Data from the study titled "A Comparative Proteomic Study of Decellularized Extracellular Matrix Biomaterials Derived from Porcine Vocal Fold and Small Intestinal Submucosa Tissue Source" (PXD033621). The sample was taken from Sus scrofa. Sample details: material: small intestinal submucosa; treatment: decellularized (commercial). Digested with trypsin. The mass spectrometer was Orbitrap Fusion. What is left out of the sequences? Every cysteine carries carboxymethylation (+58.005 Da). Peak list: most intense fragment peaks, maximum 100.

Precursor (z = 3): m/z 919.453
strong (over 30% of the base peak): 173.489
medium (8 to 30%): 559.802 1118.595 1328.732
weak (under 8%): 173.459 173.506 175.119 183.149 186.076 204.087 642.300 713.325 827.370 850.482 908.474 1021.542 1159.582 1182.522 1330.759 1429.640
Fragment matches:
- 175.119: y1 +R
- 850.482: y7
- 1021.542: y9 +GN
- 1118.595: y10 +P
- 559.802: y10²⁺
- 1328.732: y12 +PI
- 642.300: b5
- 713.325: b6 +A
- 827.370: b8 +GG
- 1182.522: b11 +PEE
Match: LFYAM[Oxidation]AGGPEEM[Oxidation]VPIPGNTNYAILR (strong)
Molecular formula: C124H190N30O37S2; Calculated monoisotopic mass: 2755.3350 Da; Intensity explained: 27%; Bond coverage: 9 of 24; Neutral mass: 2755.337 Da; Order taken from the database: L1-M5, P9-E11, M12-V13, P14-I15, G17-N18, T19-L24